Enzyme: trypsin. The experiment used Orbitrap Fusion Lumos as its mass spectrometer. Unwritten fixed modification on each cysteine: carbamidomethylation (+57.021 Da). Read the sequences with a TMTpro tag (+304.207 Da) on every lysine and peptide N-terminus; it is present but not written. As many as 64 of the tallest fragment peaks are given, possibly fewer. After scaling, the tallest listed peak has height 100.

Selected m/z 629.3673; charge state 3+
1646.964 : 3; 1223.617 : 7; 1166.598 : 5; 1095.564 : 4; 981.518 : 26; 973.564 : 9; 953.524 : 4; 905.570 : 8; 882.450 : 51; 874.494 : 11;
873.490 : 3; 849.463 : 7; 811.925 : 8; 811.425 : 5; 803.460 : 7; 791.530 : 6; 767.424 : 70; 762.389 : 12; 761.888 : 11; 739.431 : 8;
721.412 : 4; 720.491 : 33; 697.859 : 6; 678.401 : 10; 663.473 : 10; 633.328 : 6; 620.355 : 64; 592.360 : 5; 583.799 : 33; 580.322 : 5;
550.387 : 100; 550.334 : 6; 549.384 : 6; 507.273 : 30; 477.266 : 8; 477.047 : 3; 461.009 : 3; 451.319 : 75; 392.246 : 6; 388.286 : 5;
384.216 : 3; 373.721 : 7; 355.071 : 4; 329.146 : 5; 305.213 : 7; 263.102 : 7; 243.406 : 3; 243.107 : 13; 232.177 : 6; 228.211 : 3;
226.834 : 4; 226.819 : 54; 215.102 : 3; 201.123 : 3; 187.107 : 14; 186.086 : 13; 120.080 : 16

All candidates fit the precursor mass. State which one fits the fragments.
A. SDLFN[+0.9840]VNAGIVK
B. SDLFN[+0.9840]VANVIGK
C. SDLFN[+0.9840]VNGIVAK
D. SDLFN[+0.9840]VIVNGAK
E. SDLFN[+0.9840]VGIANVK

Chosen: A (SDLFN[+0.9840]VNAGIVK). Tally of matched b and y ions: 15 for A, 10 for B, 10 for C, 8 for D and 9 for E.

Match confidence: 99%
Fragment assignments:
120.080,imm(F)
186.086,internal NA
187.107,internal N[+0.9840]V-CO
215.102,internal N[+0.9840]V
243.107,internal NAG
263.102,internal FN[+0.9840]
305.213,tag ion
329.146,internal N[+0.9840]VN
392.246,b1
451.319,y1
507.273,b2
550.387,y2
592.360,a3
620.355,b3
663.473,y3
720.491,y4
739.431,a4
767.424,b4
791.530,y5
882.450,b5
905.570,y6
953.524,a6
981.518,b6
1095.564,b7
1166.598,b8
1223.617,b9